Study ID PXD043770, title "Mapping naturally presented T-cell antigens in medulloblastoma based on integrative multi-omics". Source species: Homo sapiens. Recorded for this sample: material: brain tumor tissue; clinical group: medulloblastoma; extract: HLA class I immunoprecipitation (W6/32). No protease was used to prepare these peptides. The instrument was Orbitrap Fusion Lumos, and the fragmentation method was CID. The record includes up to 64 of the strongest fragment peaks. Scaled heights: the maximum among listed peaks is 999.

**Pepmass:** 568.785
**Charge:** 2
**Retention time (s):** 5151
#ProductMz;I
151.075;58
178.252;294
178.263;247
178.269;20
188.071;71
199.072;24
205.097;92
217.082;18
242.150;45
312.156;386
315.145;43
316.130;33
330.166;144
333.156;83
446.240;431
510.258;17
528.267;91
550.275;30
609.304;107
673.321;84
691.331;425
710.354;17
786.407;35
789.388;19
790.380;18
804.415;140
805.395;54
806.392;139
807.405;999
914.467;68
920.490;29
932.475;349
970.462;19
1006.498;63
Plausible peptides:
1. DTIPTYLQW [99%]
Modifications: none
Cleavages seen: 7 of 8
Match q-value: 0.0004
Organism: Homo sapiens
Precursor neutral mass: 1135.555 Da
Ion assignments: 199.072 [b2-18]; 205.097 [y1]; 217.082 [b2]; 242.150 [internal LQ]; 312.156 [b3-18]; 315.145 [y2-18]; 316.130 [y2-17]; 330.166 [b3]; 333.156 [y2]; 446.240 [y3]; 510.258 [b5-18]; 528.267 [b5]; 609.304 [y4]; 673.321 [b6-18]; 691.331 [b6]; 710.354 [y5]; 786.407 [b7-18]; 789.388 [y6-18]; 790.380 [y6-17]; 804.415 [b7]; 807.405 [y6]; 914.467 [b8-18]; 920.490 [y7]; 932.475 [b8]